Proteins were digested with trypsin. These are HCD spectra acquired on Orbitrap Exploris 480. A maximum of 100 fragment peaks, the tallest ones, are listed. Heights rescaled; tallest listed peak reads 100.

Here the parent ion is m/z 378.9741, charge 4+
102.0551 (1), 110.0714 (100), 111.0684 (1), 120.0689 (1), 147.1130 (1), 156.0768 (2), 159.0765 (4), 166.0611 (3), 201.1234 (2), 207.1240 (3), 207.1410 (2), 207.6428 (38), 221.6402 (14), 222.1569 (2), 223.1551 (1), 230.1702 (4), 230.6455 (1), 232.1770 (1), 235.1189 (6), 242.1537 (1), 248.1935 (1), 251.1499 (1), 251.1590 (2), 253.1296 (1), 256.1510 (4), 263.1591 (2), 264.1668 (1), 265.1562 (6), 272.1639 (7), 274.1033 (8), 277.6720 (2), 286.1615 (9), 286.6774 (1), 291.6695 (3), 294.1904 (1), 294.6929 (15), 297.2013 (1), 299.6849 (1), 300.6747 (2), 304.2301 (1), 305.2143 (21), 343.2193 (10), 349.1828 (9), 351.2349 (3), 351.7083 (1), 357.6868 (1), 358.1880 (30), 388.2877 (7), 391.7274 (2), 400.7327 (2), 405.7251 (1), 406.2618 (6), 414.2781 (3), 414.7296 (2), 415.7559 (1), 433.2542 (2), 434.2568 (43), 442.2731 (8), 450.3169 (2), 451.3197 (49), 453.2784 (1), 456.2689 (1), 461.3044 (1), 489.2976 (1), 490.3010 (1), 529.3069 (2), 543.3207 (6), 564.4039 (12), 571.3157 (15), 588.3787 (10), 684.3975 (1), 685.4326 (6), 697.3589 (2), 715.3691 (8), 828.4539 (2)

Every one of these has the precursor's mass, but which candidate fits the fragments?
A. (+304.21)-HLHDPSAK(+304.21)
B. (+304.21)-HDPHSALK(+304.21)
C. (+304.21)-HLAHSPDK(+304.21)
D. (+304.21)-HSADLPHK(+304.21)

The answer is D.

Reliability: firm
Labelled peaks: 110.0714 [Imm-H], 451.3197 [y1], 358.1880 [b4^2], 305.2143 [cleaved tag], 294.6929 [y2^2], 221.6402 [b1^2], 343.2193 [y3^2], 588.3787 [y2], 349.1828 [b4-18^2], 274.1033 [internal-SAD], 715.3691 [b4], 442.2731 [b1], 265.1562 [b2^2], 235.1189 [internal-PH], 685.4326 [y3], 256.1510 [b2-18^2], 159.0765 [internal-SA], 207.1240 [internal-PH-28], 414.2781 [a1], 291.6695 [b3-18^2], 300.6747 [b3^2], 697.3589 [b4-18], 828.4539 [b5], 414.7296 [b5^2], 529.3069 [b2], 405.7251 [b5-18^2]